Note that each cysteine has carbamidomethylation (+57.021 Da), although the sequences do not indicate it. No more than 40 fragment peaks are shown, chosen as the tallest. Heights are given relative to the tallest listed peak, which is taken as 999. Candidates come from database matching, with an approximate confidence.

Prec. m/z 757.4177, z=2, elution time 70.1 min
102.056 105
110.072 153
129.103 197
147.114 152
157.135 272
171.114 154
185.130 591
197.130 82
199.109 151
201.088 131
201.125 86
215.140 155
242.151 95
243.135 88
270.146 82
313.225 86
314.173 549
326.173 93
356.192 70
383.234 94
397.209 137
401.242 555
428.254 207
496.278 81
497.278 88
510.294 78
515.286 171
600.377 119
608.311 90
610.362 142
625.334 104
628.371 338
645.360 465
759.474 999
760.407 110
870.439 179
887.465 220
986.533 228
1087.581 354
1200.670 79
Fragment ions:
y_1 +K: 147.114
y_6: 645.360
y_8 +QN: 887.465
y_9 +V: 986.533
y_10 +T: 1087.581
y_11 +L: 1200.670
b_2 +LA: 185.130
b_3 +E: 314.173
y_1-H2O: 129.103
y_8-NH3: 870.439
b_5-H2O: 510.294
a_2: 157.135
E immonium: 102.056
Interpretation: LAELTVQNPSSNLK (confidence 99%)
Modified residues: none | Formula: C65H112N18O23 | Precursor error: +4.0 ppm | Explained intensity: 43% | Bonds covered: 7 of 13 | Protein match: 1-phosphatidylinositol 4-kinase (STT4, A0A1D8PTE0) | Residues: 19-32 | Protein's organism: Candida albicans | Neutral mass: 1512.821 Da | Order not fixed by the main ion series: L1-A2, Q7-N8, P9-L13

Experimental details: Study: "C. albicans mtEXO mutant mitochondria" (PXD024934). The sample is from Candida albicans. Enzyme used for proteolysis: trypsin. Recorded with HCD fragmentation (instrument: LTQ Orbitrap Elite).